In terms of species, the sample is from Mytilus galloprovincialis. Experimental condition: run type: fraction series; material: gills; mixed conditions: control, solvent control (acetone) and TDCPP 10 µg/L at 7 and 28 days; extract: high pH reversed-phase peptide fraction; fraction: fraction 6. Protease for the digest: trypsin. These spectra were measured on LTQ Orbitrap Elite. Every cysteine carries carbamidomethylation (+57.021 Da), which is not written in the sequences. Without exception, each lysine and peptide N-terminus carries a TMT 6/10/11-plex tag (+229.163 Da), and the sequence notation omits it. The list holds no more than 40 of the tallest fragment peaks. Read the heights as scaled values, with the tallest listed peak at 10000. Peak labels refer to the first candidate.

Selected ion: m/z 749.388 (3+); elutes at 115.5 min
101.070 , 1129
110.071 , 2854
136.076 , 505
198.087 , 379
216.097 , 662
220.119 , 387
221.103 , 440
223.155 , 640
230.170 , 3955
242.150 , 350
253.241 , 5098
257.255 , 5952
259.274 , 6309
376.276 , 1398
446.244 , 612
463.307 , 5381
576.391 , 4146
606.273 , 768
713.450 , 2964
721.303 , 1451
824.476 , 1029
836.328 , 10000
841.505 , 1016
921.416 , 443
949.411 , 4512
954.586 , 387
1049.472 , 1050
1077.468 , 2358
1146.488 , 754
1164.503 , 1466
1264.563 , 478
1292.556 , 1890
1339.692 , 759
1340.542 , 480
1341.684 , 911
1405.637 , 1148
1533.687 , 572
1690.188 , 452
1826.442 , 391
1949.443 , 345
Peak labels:
376.276  y(1)
463.307  y(2)
576.391  y(3)
713.450  y(4)
841.505  y(5)
954.586  y(6)
446.244  b(2)
606.273  b(3)
721.303  b(4)
836.328  b(5)
949.411  b(6)
1077.468  b(7)
1164.503  b(8)
1292.556  b(9)
1405.637  b(10)
1533.687  b(11)
824.476  y(5)-NH3
1146.488  b(8)-H2O
921.416  a(6)
1049.472  a(7)
1264.563  a(9)
198.087  int(QS-H2O)
216.097  int(QS)
242.150  int(LQ)
101.070  Q immonium
110.071  H immonium
230.170  cleaved tag
Plausible peptides:
1. SECDDLQSQLQHISK, firm, 99%
Elemental formula: C88[13C]8H158N24[15N]2O33S
Calculated mass: 2245.1414 Da
Explained intensity: 70%
Neutral mass: 2245.142 Da
Order not shown by the fragments: S1-E2